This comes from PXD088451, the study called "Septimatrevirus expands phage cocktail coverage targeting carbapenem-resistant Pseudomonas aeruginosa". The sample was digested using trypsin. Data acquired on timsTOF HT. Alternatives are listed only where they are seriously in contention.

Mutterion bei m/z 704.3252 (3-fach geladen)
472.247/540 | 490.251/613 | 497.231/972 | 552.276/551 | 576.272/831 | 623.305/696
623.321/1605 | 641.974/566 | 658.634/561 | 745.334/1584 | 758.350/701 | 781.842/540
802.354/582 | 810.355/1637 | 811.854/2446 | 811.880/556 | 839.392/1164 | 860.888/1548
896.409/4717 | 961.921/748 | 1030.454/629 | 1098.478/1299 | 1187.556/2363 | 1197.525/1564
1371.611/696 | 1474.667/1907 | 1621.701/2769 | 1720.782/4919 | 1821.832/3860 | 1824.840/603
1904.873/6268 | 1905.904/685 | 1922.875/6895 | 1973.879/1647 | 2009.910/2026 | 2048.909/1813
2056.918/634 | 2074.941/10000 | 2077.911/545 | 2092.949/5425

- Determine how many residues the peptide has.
  It contains 20 residues.

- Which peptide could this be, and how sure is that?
    TSTTVEGHTDSVGTDAYNQK (prob. 99%)

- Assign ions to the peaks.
  552.276,y4
623.321,y5
839.392,y7
896.409,y8
1197.525,y11
1621.701,y15
1720.782,y16
860.888,y16 2+
1821.832,y17
1922.875,y18
2009.910,y19
490.251,b5
1474.667,y14-H2O
802.354,y15-H2O 2+
1904.873,y18-H2O
472.247,b5-H2O
1098.478,b11-H2O

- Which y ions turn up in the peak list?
  y4, y5, y7, y8, y11, y15, y16, y17, y18 and y19.

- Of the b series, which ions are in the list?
  b5.